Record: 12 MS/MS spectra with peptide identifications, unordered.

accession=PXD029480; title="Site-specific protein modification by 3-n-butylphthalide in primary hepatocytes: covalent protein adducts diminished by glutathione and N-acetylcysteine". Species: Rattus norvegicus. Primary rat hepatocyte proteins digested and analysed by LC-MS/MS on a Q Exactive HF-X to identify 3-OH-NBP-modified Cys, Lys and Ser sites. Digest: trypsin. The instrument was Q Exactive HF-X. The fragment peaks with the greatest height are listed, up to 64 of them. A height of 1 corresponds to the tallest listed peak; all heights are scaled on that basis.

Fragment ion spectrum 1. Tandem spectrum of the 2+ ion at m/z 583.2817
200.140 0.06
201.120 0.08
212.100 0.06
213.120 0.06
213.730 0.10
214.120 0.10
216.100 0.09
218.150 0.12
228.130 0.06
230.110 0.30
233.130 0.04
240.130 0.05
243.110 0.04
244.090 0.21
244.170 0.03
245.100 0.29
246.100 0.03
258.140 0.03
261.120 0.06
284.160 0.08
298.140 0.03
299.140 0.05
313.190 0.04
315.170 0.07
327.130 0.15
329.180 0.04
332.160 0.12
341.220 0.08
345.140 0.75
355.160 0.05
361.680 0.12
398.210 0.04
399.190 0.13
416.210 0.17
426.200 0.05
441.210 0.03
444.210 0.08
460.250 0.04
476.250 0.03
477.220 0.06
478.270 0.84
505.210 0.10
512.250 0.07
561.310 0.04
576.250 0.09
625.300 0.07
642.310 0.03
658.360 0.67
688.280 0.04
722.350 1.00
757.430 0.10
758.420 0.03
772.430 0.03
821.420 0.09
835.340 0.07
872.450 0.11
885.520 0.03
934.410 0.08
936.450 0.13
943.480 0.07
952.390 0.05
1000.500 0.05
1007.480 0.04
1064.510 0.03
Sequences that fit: {"TGADVPM(ox)PYAK": "almost certain, 98%"}
Mods: oxidation on M7
Error: +0.3 ppm
Protein's organism: Rattus norvegicus
Fragment ions:
200.140  y2-H2O
201.120  y2-NH3
212.100  b3-H2O
218.150  y2
230.110  b3
244.090  GAD internal
327.130  b4-H2O
332.160  PYA internal
345.140  b4
361.680  y6^2
416.210  a5
426.200  b5-H2O
444.210  b5
478.270  y4
505.210  PM(ox)PY internal
576.250  PM(ox)PYA internal
625.300  y5
722.350  y6
821.420  y7
872.450  y8-CH4SO
936.450  y8
1007.480  y9
1064.510  y10

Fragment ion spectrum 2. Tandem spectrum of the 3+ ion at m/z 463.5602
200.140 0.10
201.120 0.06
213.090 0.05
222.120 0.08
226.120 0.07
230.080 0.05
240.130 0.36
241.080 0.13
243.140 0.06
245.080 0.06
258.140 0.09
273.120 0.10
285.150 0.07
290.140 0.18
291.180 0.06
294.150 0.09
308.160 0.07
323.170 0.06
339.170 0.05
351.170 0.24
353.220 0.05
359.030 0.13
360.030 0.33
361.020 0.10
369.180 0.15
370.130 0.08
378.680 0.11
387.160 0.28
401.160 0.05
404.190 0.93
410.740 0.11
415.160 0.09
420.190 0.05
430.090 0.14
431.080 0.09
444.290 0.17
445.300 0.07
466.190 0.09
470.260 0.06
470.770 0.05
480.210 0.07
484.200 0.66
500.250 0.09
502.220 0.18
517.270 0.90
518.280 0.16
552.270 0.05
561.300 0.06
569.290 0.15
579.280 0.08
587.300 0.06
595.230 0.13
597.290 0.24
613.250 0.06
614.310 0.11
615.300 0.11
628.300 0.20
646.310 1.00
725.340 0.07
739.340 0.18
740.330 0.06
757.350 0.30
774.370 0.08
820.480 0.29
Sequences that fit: {"EKEDLQELNDR": "almost certain, 99%"}
Mods: none
Error: +0.6 ppm
Protein's organism: Rattus norvegicus
Fragment ions:
240.130  b2-H2O
258.140  b2
273.120  y2-NH3
290.140  y2
369.180  b3-H2O
378.680  y6-H2O^2
387.160  y3-NH3
404.190  y3
484.200  b4-H2O
500.250  y4-NH3
502.220  b4
517.270  y4
587.300  a5
597.290  b5-H2O
615.300  b5
628.300  y5-H2O
646.310  y5
725.340  b6-H2O
757.350  y6-NH3
774.370  y6

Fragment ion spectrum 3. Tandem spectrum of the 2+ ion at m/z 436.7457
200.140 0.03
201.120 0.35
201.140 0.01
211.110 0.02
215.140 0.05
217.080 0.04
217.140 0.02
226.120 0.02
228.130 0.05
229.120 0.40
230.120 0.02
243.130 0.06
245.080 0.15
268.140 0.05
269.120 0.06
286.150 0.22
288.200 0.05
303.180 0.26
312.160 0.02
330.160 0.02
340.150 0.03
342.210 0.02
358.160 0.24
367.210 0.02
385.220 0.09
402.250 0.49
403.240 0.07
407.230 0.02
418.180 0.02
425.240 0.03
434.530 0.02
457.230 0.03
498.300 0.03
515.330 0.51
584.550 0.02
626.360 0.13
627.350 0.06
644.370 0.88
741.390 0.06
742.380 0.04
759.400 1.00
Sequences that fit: {"LDELVQR": "almost certain, 99%"}
Mods: none
Error: +0.6 ppm
Fragment ions:
201.120  a2
211.110  b2-H2O
229.120  b2
286.150  y2-NH3
303.180  y2
330.160  a3
340.150  b3-H2O
358.160  b3
385.220  y3-NH3
402.250  y3
457.230  DELV internal
498.300  y4-NH3
515.330  y4
626.360  y5-H2O
627.350  y5-NH3
644.370  y5
741.390  y6-H2O
742.380  y6-NH3
759.400  y6

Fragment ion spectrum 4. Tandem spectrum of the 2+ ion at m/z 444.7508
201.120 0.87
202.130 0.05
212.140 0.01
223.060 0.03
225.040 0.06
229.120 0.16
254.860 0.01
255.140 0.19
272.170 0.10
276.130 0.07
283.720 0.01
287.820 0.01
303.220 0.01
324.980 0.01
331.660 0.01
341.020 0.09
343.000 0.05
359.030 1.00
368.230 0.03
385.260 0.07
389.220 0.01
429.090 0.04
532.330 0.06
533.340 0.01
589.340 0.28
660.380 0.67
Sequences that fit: {"DIAGFLPR": "almost certain, 99%"}
Mods: none
Error: +0.6 ppm
Protein's organism: Rattus norvegicus
Fragment ions:
201.120  a2
229.120  b2
272.170  y2
368.230  y3-NH3
385.260  y3
389.220  IAGF internal
532.330  y4
589.340  y5
660.380  y6

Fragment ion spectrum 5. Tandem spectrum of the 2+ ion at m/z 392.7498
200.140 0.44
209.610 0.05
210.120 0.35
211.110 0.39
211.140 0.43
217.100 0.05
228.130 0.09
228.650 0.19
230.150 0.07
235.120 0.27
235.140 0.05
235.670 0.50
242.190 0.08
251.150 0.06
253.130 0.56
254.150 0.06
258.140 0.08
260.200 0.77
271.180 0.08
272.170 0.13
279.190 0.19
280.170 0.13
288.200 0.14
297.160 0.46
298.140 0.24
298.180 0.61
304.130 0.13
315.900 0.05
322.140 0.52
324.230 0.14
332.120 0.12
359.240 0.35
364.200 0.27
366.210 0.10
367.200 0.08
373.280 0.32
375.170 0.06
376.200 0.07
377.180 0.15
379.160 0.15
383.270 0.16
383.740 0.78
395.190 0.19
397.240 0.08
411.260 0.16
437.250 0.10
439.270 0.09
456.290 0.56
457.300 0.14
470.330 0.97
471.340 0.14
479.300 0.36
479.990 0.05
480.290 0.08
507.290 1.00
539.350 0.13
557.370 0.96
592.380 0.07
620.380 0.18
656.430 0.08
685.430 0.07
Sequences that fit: {"QVSPLIK": "highly likely, 95%"}
Mods: none
Error: -0.5 ppm
Protein's organism: Rattus norvegicus
Fragment ions:
200.140  a2
210.120  b2-H2O
211.110  b2-NH3
228.130  b2
235.670  y4^2
260.200  y2
279.190  y5^2
297.160  b3-H2O
298.140  b3-NH3
324.230  PLI internal
373.280  y3
383.740  prec-H2O^2
395.190  b4-NH3
411.260  SPLI internal
470.330  y4
507.290  b5-H2O
539.350  y5-H2O
557.370  y5
620.380  b6-H2O
656.430  y6

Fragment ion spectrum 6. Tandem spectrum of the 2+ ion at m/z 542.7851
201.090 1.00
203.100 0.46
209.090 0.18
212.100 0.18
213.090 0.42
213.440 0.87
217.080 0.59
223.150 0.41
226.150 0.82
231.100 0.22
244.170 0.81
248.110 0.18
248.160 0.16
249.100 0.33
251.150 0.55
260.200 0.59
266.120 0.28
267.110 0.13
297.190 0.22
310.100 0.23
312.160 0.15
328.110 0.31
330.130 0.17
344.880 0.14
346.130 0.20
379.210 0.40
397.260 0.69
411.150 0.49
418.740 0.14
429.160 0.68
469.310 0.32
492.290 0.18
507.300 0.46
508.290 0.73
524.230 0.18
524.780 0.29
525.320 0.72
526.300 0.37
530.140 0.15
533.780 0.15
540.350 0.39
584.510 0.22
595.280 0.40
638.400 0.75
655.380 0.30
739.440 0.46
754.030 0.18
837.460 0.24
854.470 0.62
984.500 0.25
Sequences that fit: {"ETDTIQHIK": "almost certain, 99%"}
Mods: none
Error: -0.4 ppm
Protein's organism: Rattus norvegicus
Fragment ions:
203.100  a2
213.090  b2-H2O
231.100  b2
260.200  y2
328.110  b3-H2O
346.130  b3
379.210  IQH internal
397.260  y3
418.740  y7-H2O^2
429.160  b4-H2O
508.290  y4-NH3
525.320  y4
533.780  prec-H2O^2
638.400  y5
739.440  y6
837.460  y7-NH3
854.470  y7

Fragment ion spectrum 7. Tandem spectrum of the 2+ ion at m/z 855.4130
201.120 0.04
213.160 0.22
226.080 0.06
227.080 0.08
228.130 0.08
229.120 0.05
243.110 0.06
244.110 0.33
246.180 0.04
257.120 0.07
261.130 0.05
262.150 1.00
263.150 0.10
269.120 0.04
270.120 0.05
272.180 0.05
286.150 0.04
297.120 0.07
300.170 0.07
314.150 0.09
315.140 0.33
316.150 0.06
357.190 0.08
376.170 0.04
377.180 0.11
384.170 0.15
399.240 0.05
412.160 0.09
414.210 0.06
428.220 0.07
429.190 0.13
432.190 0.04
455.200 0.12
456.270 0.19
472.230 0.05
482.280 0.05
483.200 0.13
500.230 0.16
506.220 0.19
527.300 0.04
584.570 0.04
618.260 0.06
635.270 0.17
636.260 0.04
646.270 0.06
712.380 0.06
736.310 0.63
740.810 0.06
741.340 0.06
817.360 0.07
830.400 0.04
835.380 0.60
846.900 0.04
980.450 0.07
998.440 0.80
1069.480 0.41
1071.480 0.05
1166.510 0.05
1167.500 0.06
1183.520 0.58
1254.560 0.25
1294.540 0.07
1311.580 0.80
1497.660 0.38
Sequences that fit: {"VIWGANAYVTEEDSR": "almost certain, 99%"}
Mods: none
Error: +3.4 ppm
Protein's organism: Rattus norvegicus
Fragment ions:
213.160  b2
243.110  GAN internal
244.110  WG internal
262.150  y2
300.170  IW internal
357.190  IWG internal
377.180  y3
399.240  b3
429.190  WGAN internal
506.220  y4
527.300  b5
635.270  y5
712.380  b7
736.310  y6
817.360  y7-H2O
835.380  y7
846.900  prec-NH3^2
998.440  y8
1069.480  y9
1183.520  y10
1254.560  y11
1311.580  y12
1497.660  y13

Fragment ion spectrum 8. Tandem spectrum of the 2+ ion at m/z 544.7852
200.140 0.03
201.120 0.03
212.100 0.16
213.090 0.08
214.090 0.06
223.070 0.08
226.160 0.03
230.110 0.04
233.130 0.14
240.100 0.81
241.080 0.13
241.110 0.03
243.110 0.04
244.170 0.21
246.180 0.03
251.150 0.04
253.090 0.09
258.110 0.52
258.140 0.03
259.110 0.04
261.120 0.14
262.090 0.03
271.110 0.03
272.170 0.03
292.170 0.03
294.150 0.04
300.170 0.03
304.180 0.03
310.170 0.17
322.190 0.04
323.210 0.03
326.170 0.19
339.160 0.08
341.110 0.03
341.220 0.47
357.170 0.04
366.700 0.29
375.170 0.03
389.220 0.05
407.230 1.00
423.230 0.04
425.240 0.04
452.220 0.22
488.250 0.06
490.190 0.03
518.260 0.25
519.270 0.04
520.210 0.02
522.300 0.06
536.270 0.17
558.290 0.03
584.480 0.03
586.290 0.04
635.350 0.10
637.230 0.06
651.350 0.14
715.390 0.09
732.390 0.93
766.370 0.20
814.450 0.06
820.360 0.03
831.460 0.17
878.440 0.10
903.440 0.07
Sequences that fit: {"EQVPVEPYK": "almost certain, 99%"}
Mods: none
Error: +0.8 ppm
Protein's organism: Rattus norvegicus
Fragment ions:
230.110  a2
240.100  b2-H2O
241.080  b2-NH3
258.110  b2
310.170  y2
326.170  PVE internal
339.160  b3-H2O
357.170  b3
366.700  y6^2
389.220  y3-H2O
407.230  y3
425.240  VPVE internal
518.260  y4-H2O
536.270  y4
586.290  PVEPY internal
635.350  y5
732.390  y6
814.450  y7-NH3
831.460  y7

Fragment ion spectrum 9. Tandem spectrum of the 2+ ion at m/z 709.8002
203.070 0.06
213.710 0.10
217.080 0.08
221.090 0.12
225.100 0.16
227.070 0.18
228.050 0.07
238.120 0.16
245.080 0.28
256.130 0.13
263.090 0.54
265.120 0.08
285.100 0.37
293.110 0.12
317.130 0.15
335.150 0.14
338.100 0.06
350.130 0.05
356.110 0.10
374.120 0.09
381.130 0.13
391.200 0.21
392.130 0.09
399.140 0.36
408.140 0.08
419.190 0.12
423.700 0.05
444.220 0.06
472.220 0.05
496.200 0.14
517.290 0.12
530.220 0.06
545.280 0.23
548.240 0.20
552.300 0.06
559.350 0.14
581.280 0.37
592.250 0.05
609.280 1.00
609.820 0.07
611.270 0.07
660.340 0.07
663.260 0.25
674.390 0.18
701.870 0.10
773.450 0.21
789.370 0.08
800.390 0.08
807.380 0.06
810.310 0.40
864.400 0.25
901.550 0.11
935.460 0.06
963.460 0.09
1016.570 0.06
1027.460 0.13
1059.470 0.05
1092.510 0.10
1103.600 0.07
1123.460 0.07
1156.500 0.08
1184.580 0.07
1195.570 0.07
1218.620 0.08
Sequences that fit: {"HM(ox)NPLPTGYEDE": "almost certain, 99%"}
Mods: oxidation on M2
Error: +2.7 ppm
Protein's organism: Rattus norvegicus
Fragment ions:
221.090  GY internal
238.120  PTG-H2O internal
245.080  y2-H2O
256.130  PTG internal
263.090  y2
285.100  b2
293.110  YE internal
374.120  y3-H2O
381.130  b3-H2O
392.130  y3
399.140  b3
408.140  YED internal
419.190  PTGY internal
423.700  b8-H2O^2
472.220  M(ox)NPL internal
496.200  b4
545.280  b5-CH4SO
581.280  a5
592.250  b5-NH3
609.280  b5
663.260  PTGYED internal
789.370  b7-H2O
807.380  b7
810.310  y7
864.400  b8
963.460  b9-CH4SO
1027.460  b9
1092.510  b10-CH4SO
1156.500  b10

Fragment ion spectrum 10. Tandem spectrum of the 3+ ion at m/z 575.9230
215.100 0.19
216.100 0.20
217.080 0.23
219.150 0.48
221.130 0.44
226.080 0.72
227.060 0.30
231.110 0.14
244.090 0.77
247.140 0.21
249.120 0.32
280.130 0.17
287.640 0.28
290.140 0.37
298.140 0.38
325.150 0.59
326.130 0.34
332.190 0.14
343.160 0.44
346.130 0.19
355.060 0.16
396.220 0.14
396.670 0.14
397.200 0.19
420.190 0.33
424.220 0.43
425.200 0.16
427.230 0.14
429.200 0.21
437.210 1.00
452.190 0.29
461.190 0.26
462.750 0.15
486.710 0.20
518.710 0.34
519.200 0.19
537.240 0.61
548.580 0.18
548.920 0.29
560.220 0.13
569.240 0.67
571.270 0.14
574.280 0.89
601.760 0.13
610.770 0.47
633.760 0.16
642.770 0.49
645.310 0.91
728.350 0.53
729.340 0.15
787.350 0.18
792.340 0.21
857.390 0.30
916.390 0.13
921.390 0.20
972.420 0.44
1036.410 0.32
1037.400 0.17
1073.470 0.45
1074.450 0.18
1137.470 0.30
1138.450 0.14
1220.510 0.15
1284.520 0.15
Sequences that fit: {"QDVVFTDEM(ox)AHFDR": "almost certain, 99%"}
Mods: oxidation on M9
Error: +0.4 ppm
Fragment ions:
215.100  DV internal
216.100  a2
217.080  TD internal
226.080  b2-H2O
244.090  b2
287.640  y4^2
325.150  b3-H2O
326.130  b3-NH3
343.160  b3
396.670  y6^2
420.190  y3-NH3
424.220  b4-H2O
425.200  b4-NH3
429.200  y7-CH4SO^2
437.210  y3
452.190  y7-H2O^2
461.190  y7^2
486.710  y8-CH4SO^2
518.710  y8^2
560.220  y9-H2O^2
569.240  y9^2
574.280  y4
610.770  y10-CH4SO^2
633.760  y10-H2O^2
642.770  y10^2
645.310  y5
728.350  y6-CH4SO
787.350  b7-H2O
792.340  y6
857.390  y7-CH4SO
916.390  b8-H2O
921.390  y7
972.420  y8-CH4SO
1036.410  y8
1137.470  y9
1284.520  y10

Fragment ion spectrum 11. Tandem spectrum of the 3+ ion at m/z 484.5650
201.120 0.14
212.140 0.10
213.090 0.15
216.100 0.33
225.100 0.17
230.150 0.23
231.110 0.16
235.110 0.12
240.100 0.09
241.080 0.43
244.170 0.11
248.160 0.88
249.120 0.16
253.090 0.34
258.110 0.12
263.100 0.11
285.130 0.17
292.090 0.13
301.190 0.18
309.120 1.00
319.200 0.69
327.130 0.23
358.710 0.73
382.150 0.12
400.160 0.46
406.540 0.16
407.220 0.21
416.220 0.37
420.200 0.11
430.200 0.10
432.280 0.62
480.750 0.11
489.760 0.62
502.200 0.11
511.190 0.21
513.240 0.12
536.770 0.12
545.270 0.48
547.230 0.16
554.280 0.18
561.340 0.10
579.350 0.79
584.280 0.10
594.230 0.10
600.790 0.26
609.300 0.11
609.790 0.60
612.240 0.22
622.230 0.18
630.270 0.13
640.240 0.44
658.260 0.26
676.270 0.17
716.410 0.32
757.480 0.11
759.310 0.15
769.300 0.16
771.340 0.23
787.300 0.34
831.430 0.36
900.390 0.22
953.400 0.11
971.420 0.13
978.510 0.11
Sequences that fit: {"ESQEFDHFLATK": "almost certain, 98%"}
Mods: none
Error: +0.2 ppm
Protein's organism: Rattus norvegicus
Fragment ions:
216.100  SQ internal
230.150  y2-H2O
240.100  QE-H2O internal
248.160  y2
258.110  QE internal
301.190  y3-H2O
319.200  y3
327.130  b3-H2O
358.710  y6^2
400.160  FDH internal
407.220  y7-H2O^2
416.220  y7^2
432.280  y4
480.750  y8-H2O^2
489.760  y8^2
502.200  b8-NH3^2
545.270  y9-H2O^2
547.230  FDHF internal
554.280  y9^2
561.340  y5-H2O
579.350  y5
609.300  y10-H2O^2
609.790  y10-NH3^2
716.410  y6
831.430  y7
978.510  y8

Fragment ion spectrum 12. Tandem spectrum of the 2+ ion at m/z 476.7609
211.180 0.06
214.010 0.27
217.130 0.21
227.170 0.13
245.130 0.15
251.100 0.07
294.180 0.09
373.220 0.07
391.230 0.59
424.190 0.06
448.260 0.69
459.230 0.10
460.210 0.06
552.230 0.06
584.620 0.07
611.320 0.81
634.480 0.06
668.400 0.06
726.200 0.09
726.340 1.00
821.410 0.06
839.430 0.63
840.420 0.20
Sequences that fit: {"ILDYGPFK": "almost certain, 99%"}
Mods: none
Error: +0.7 ppm
Protein's organism: Rattus norvegicus
Fragment ions:
245.130  PF internal
294.180  y2
373.220  y3-H2O
391.230  y3
448.260  y4
611.320  y5
726.340  y6
821.410  y7-H2O
839.430  y7